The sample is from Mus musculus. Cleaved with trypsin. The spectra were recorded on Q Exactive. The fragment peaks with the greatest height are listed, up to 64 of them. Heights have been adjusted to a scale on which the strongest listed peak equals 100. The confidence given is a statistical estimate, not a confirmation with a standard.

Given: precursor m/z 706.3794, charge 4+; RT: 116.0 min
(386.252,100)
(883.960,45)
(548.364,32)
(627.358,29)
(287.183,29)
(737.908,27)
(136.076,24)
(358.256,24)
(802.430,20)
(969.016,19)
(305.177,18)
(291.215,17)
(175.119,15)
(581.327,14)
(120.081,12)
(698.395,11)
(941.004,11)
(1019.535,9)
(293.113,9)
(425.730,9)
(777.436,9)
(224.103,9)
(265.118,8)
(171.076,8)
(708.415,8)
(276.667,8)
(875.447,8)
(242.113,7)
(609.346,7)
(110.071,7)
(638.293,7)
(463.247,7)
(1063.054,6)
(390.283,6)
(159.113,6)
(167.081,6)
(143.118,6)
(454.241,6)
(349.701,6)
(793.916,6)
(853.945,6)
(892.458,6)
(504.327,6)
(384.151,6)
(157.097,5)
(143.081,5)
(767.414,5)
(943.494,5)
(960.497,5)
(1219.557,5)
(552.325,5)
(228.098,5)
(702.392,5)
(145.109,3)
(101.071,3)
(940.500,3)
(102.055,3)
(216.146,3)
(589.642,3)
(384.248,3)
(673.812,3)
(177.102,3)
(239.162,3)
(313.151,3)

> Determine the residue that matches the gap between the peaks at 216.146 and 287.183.
The interval measures 71.037 and matches alanine (A), residue mass 71.037.

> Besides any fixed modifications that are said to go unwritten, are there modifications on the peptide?
Yes. Mods: an iTRAQ 4-plex tag on the N-terminus and an iTRAQ 4-plex tag on K22.

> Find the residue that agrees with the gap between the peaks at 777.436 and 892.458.
Observed difference: 115.022. Matching residue: aspartate (D). Residue mass: 115.027.

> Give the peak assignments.
175.119 [y1 +R], 548.364 [y3 +K(itraq4)T], 777.436 [y5 +ND], 892.458 [y6 +D], 581.327 [y8^2+ +LR], 702.392 [y10^2+ +LE], 737.908 [y11^2+ +A], 802.430 [y12^2+ +E], 883.960 [y13^2+ +Y], 589.642 [y13^3+], 940.500 [y14^2+ +I], 969.016 [y15^2+ +G], 1019.535 [y16^2+ +T], 1063.054 [y17^2+ +S], 216.146 [b1 +(itraq4)-A], 287.183 [b2 +A], 386.252 [b3 +V], 627.358 [b6 +PSG], 698.395 [b7 +A], 943.494 [b10 +STG], 793.916 [y12-NH3^2+], 960.497 [y15-NH3^2+], 552.325 [b5-H2O], 609.346 [b6-H2O], 767.414 [b8-H2O], 358.256 [a3], 224.103 [internal-PSG-H2O], 242.113 [internal-PSG], 265.118 [internal-YE-CO], 293.113 [internal-YE], 313.151 [internal-PSGA], 102.055 [E immonium], 136.076 [Y immonium], 145.109 [whole tag]

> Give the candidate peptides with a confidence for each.
(itraq4)-AAVPSGASTGIYEALELRDNDK(itraq4)TR
Match confidence: 99%

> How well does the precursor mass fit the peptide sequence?
That is an error of +2.5 ppm, since the calculated m/z is 706.3776.

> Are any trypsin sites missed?
The enzyme failed to cut after R18 and K22, giving a count of 2.